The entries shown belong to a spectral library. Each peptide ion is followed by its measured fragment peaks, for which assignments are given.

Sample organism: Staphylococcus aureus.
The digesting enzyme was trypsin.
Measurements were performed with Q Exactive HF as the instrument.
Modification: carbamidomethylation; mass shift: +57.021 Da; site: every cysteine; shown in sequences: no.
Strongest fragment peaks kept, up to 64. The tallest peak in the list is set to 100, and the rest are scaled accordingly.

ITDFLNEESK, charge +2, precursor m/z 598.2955
86.097 | 100 (imm(L/I))
157.134 | 28
129.102 | 26 (y1-H2O)
187.144 | 25 (a2)
142.123 | 19
120.081 | 18 (imm(F))
606.273 | 15 (y5)
84.081 | 13 (imm(K-NH3))
234.145 | 13 (y2)
185.129 | 12
215.139 | 10 (b2)
173.129 | 10
185.092 | 10
345.177 | 10 (y3-H2O)
719.357 | 10 (y6)
1088.513 | 9
244.093 | 9 (int. NE)
774.390 | 8
235.108 | 8 (int. DF-CO)
981.453 | 8 (y8)
637.330 | 8
544.759 | 7
263.103 | 7 (int. DF)
364.151 | 7 (int. TDF)
492.231 | 7 (y4)
866.425 | 7 (y7)
147.113 | 7 (y1)
217.082 | 6 (int. TD)
312.155 | 6 (b3-H2O)
110.072 | 6
167.082 | 6
197.129 | 6 (b2-H2O)
175.119 | 6
363.185 | 6 (y3)
373.135 | 6 (int. NEE)
136.076 | 5
152.107 | 5
157.097 | 5
594.293 | 5
130.087 | 5 (y1-NH3)
102.055 | 5 (imm(E))
474.220 | 5 (y4-H2O)
1082.498 | 5 (y9)
280.166 | 5
298.176 | 4
903.433 | 4
201.124 | 4
330.165 | 4 (b3)
1187.582 | 4
345.224 | 4
84.045 | 4 (imm(E-H2O))
474.267 | 4
344.146 | 4
228.135 | 4 (int. LN)
589.246 | 4 (y5-NH3)
159.092 | 4
357.177 | 4 (int. LNE)
387.698 | 3
233.165 | 3
171.077 | 3
245.077 | 3
333.192 | 3
189.087 | 3 (int. TD-CO)
376.186 | 3 (int. DFL)
Assignment confidence: secure

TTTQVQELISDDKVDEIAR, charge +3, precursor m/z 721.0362
1147.559 | 100 (y10)
230.114 | 43 (int. TQ)
1260.644 | 43 (y11)
702.379 | 35 (y6)
488.283 | 34 (y4)
830.473 | 33 (y7)
175.108 | 28 (a2)
185.092 | 27 (b2-H2O)
603.311 | 27 (y5)
258.109 | 26 (int. QE)
945.500 | 26 (y8)
175.119 | 26 (y1)
357.177 | 24 (int. VQE)
1060.528 | 22 (y9)
371.193 | 22 (int. QEL)
1373.728 | 21 (y12)
203.103 | 20 (b2)
574.284 | 20 (y10 2+)
228.134 | 19 (int. QV)
240.098 | 19 (int. QE-H2O)
807.409 | 18 (y14-NH3 2+)
156.077 | 18
212.103 | 17 (int. TQ-H2O)
157.097 | 16
1502.770 | 15 (y13)
257.125 | 13
630.825 | 12 (y11 2+)
239.114 | 12
201.123 | 11 (int. IS)
286.140 | 11 (b3-H2O)
865.451 | 11 (y15 2+)
183.113 | 11 (int. IS-H2O)
215.139 | 10 (int. EL-CO)
353.183 | 10 (int. QEL-H2O)
195.077 | 10
359.239 | 10 (y3)
211.108 | 10
251.150 | 10
200.139 | 10 (int. QV-CO)
687.367 | 9 (y12 2+)
241.082 | 9
243.134 | 9 (int. EL)
159.077 | 9
751.888 | 9 (y13 2+)
1129.545 | 9 (y10-H2O)
246.156 | 8 (y2)
736.401 | 8
159.113 | 8
806.911 | 8 (y14-H2O 2+)
329.182 | 8 (int. TQV)
354.165 | 8
199.181 | 8
187.108 | 8
268.129 | 8
468.209 | 7
470.262 | 7 (int. VQEL)
226.118 | 7
339.164 | 7 (int. VQE-H2O)
209.103 | 7
300.156 | 7
473.253 | 7 (y8 2+)
195.088 | 7
816.414 | 7
1204.596 | 6
Assignment confidence: secure

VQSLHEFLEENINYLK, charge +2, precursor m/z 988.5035
228.134 | 100 (b2)
537.307 | 81 (y4)
694.352 | 63 (b6)
315.166 | 62 (b3)
297.156 | 59 (b3-H2O)
136.076 | 56 (imm(Y))
147.113 | 54 (y1)
260.197 | 53 (y2)
1326.633 | 51 (b11)
841.420 | 48 (b7)
565.309 | 47 (b5)
954.505 | 40 (b8)
423.260 | 40 (y3)
267.109 | 39 (int. HE)
1083.548 | 38 (b9)
243.134 | 37 (int. LE)
1212.589 | 36 (b10)
215.139 | 36 (int. LE-CO)
1282.668 | 33 (y10)
200.103 | 32
1293.623 | 30
509.273 | 29
211.108 | 26 (b2-NH3)
1411.711 | 26 (y11)
338.182 | 25 (int. SLH)
785.353 | 24
391.197 | 24 (int. INY)
1015.533 | 23
250.119 | 23 (int. NY-CO)
320.172 | 21 (int. SLH-H2O)
1130.560 | 21
278.113 | 21 (int. NY)
1022.516 | 21 (y8)
467.223 | 20 (int. SLHE)
239.114 | 20 (int. HE-CO)
251.150 | 20 (int. LH)
764.430 | 20 (y6)
666.358 | 19 (a6)
296.161 | 19
328.162 | 18
520.278 | 18 (y4-NH3)
899.384 | 18
396.167 | 17 (int. HEF-H2O)
614.293 | 17
1135.608 | 17 (y9)
216.098 | 17 (int. QS)
893.474 | 17 (y7)
257.125 | 17
1012.474 | 17
1406.706 | 17
985.469 | 16
410.240 | 16 (b4-H2O)
414.177 | 16 (int. HEF)
759.419 | 16
249.160 | 16
622.355 | 16
856.425 | 16
294.181 | 16
373.135 | 15 (int. EEN)
663.820 | 15 (b11 2+)
200.139 | 15 (a2)
606.799 | 14 (b10 2+)
1099.505 | 14
424.219 | 14
Assignment confidence: probable